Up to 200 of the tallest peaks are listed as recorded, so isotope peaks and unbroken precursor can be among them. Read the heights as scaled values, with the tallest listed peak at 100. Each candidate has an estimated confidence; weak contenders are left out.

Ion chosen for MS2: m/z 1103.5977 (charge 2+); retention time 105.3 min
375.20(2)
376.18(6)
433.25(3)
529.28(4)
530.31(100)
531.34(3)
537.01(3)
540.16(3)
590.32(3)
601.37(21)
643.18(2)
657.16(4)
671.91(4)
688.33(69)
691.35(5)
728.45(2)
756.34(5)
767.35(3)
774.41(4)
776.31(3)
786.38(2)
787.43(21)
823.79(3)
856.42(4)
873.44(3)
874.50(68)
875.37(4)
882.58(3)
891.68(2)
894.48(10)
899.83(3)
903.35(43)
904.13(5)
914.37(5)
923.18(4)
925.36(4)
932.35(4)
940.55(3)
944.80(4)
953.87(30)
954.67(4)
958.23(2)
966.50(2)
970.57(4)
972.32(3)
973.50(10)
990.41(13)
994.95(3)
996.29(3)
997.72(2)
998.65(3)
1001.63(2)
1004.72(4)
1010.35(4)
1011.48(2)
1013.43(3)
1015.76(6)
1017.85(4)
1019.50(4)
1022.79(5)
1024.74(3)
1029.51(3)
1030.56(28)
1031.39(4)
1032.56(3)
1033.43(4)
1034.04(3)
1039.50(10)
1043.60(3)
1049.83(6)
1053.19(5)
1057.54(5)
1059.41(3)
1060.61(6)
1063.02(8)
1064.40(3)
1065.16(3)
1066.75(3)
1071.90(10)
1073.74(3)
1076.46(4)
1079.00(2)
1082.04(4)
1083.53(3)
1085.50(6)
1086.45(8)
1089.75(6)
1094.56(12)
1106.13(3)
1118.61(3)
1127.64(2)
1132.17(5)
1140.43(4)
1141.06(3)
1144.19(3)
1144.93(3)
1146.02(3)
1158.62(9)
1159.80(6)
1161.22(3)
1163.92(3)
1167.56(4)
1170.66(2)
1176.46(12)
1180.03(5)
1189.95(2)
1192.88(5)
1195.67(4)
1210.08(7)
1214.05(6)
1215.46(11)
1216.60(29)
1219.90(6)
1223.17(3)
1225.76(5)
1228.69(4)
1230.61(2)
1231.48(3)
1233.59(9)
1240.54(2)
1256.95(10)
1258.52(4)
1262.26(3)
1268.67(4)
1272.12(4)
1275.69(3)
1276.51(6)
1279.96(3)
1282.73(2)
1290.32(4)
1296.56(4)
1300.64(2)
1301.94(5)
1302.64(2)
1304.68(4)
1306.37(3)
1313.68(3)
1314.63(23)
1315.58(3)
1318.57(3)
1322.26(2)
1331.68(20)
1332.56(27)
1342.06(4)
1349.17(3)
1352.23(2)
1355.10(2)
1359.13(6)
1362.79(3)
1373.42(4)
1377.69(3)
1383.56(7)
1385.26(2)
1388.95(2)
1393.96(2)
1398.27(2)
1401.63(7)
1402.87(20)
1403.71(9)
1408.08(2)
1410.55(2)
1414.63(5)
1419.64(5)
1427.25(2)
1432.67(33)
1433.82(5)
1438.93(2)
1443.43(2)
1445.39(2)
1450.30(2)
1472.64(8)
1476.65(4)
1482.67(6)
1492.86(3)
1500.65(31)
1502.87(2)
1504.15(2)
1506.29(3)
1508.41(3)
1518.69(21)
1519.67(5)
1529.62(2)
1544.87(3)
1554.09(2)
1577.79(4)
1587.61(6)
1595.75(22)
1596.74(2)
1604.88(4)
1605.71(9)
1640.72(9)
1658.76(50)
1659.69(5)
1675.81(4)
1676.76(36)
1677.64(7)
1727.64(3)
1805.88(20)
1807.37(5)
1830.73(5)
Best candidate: VTVTPIYTDGEGVSVSAPGK[+229.1629] (confident)
Calculated mass: 2205.1732 Da; Precursor mass error: +3.5 ppm; Bond coverage: 15 of 19; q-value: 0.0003; Source protein: Collagen alpha-1(XIV) chain (COL14A1, Q05707); Protein positions: 806-825; Species: Homo sapiens; Precursor neutral mass: 2205.181 Da
Explained peaks:
- y1, 376.18
- y2, 433.25
- y3, 530.31
- y4, 601.37
- y5, 688.33
- y6, 787.43
- y7, 874.50
- y8, 973.50
- y9, 1030.56
- y11, 1216.60
- y12, 1331.68
- y13, 1432.67
- y14, 1595.75
- y16, 1805.88
- y16++, 903.35
- y17++, 953.87
- b7, 774.41
- b9, 990.41
- b11, 1176.46
- b12, 1233.59
- b13, 1332.56
- b14, 1419.64
- b15, 1518.69
- b16, 1605.71
- b17, 1676.76
- y7-H2O, 856.42
- y13-H2O, 1414.63
- y16-H2O++, 894.48
- b7-H2O, 756.34
- b11-H2O, 1158.62
- b12-H2O, 1215.46
- b14-H2O, 1401.63
- b15-H2O, 1500.65
- b17-H2O, 1658.76
- b13-H2O or y12-NH3, 1314.63
- parent-H2O++, 1094.56
- y3 13C, 531.34
- y9 13C, 1031.39
- b11-H2O 13C, 1159.80
- y13 13C, 1433.82
- b15 13C, 1519.67
- y14 13C, 1596.74
- b17-H2O 13C, 1659.69
- b17 13C, 1677.64

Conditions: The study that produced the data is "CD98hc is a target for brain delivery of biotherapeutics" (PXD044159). Sample origin: Homo sapiens. Digestion enzyme: trypsin. Setup: Orbitrap Fusion, CID. Fragment masses are of low resolution, good to about 0.5 m/z.